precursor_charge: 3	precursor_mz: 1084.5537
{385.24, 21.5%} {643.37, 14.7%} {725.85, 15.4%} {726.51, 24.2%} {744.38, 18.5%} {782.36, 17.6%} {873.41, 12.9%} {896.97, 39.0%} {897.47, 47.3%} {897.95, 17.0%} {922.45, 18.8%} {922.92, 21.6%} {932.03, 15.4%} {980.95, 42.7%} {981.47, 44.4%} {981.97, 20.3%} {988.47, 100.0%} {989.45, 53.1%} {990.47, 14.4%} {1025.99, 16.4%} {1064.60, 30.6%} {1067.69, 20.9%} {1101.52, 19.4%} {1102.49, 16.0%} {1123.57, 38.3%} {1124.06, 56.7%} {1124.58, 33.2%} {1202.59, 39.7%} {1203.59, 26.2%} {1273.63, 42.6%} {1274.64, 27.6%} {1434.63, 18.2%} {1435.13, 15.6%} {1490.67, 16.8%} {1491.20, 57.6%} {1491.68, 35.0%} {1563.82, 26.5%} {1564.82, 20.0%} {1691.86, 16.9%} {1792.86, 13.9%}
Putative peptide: [TMTpro]-VM[Oxidation]VDSLVEQEIQTSVATLDETEELPR - probable
Elemental formula: C132[13C]7H232N32[15N]2O52S
Theoretical neutral mass: 3250.6451 Da
Share of listed intensity explained: 65%
Cleavages seen: 14 of 25
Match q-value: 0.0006
Protein match: Nuclear pore complex protein Nup107 (NUP107, P57740)
Protein's organism: Homo sapiens
Assigned peaks:
{385.24, 21.5%}(y3) {643.37, 14.7%}(y5) {725.85, 15.4%}(b10++) {726.51, 24.2%}(n/a) {744.38, 18.5%}(y6) {782.36, 17.6%}(b11++) {873.41, 12.9%}(y7) {896.97, 39.0%}(b13++) {897.47, 47.3%}(n/a) {897.95, 17.0%}(n/a) {922.45, 18.8%}(n/a) {922.92, 21.6%}(n/a) {932.03, 15.4%}(n/a) {980.95, 42.7%}(b15-H2O++) {981.47, 44.4%}(n/a) {981.97, 20.3%}(n/a) {988.47, 100.0%}(y8) {989.45, 53.1%}(y8 M+1) {990.47, 14.4%}(n/a) {1025.99, 16.4%}(b16++) {1064.60, 30.6%}(b7) {1067.69, 20.9%}(n/a) {1101.52, 19.4%}(y9) {1102.49, 16.0%}(y9 M+1) {1123.57, 38.3%}(b18-H2O++) {1124.06, 56.7%}(n/a) {1124.58, 33.2%}(n/a) {1202.59, 39.7%}(y10) {1203.59, 26.2%}(y10 M+1) {1273.63, 42.6%}(y11) {1274.64, 27.6%}(y11 M+1) {1434.63, 18.2%}(b23++) {1435.13, 15.6%}(n/a) {1490.67, 16.8%}(n/a) {1491.20, 57.6%}(b24++) {1491.68, 35.0%}(n/a) {1563.82, 26.5%}(b11) {1564.82, 20.0%}(b11 M+1) {1691.86, 16.9%}(b12) {1792.86, 13.9%}(b13)

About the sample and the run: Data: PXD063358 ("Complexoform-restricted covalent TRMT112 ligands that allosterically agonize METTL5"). Sample source (organism): Homo sapiens. Sample conditions: strain: Ramos; material: cells; extract: streptavidin enrichment of probe-labelled proteins (protein-directed ABPP); method: TMT multiplex, MS3, Orbitrap; multiplexed conditions: DMSO or competitors FWG-1A, FWG-1B, FWG-2A, FWG-2B (50 µM, 3 h) followed by alkyne probes FWG-3A, FWG-3B, FWG-4A, FWG-4B (10 µM, 1 h); fraction: 04. enzyme=trypsin. Fragmentation technique: CID. Fragments were measured at unit resolution, so match them within 0.5 m/z.